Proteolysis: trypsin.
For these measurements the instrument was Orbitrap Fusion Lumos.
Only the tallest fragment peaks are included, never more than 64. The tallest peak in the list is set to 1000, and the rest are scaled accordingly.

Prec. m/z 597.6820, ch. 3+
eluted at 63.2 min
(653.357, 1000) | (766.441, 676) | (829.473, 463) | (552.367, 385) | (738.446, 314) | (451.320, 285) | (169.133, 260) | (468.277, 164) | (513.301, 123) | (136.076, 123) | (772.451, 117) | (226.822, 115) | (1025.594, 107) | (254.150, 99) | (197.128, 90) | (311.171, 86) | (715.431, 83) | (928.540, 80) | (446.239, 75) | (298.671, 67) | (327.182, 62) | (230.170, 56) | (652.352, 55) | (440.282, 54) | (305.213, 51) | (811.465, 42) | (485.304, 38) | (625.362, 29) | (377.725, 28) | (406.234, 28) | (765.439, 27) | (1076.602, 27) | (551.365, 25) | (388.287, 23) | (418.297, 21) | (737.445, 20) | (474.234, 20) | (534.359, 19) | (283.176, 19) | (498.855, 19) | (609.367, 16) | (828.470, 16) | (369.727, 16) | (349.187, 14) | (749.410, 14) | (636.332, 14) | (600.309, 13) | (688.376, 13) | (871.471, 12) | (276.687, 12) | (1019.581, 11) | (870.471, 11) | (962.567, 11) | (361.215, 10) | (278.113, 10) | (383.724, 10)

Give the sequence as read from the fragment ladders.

Since the precursor at m/z 597.6820 has charge 3+, its neutral mass is 1790.024 Da.

Starting from water plus a proton (19.018), the y series reads from the C-terminus:
y1 451.320: +432.302 = K(+304.21)
y2 552.367: +101.047 = T
y3 715.431: +163.064 = Y
y4 772.451: +57.020 = G
y5 829.473: +57.022 = G
y6 928.540: +99.067 = V
y7 1025.594: +97.054 = P
Going from the last y ion to the whole peptide (MH+): 765.44 = an unresolved gap

b series (read from the N-terminus; start 1.007, a proton):
b1 468.277: +467.270 = Y with the terminal +304.21
b3 653.357: +185.080 = tentatively A + N, or G + Q, order unknown
b4 766.441: +113.084 = L/I
b6 962.567: +196.126 = tentatively P + V, order unknown
b7 1019.581: +57.014 = G
b8 1076.602: +57.021 = G
Taking water and the last b ion from MH+ leaves 696.42 = an unresolved gap

These singly charged ions give only part of the sequence: (tmtpro)-Y[185.080 Da]LPVGGYTK(tmtpro). Leu and Ile weigh the same, so both are written L.

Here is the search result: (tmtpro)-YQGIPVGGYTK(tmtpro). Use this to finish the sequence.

Gap 185.080 -> QG (185.080)
Peptide mass: 1790.022 Da (calculated).

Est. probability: 99%
Identified fragments: 136.076 is imm. Y, 169.133 is int(PV-CO), 197.128 is int(PV), 254.150 is int(PVG), 276.687 is y2^2, 278.113 is int(GGY), 305.213 is cleaved tag, 311.171 is int(PVGG), 377.725 is y4-H2O^2, 406.234 is y5-H2O^2, 440.282 is a1, 451.320 is y1, 468.277 is b1, 474.234 is int(PVGGY), 513.301 is y7^2, 534.359 is y2-H2O, 552.367 is y2, 625.362 is a3, 636.332 is b3-NH3, 653.357 is b3, 715.431 is y3, 738.446 is a4, 749.410 is b4-NH3, 766.441 is b4, 772.451 is y4, 811.465 is y5-H2O, 829.473 is y5, 928.540 is y6, 962.567 is b6, 1019.581 is b7, 1025.594 is y7, 1076.602 is b8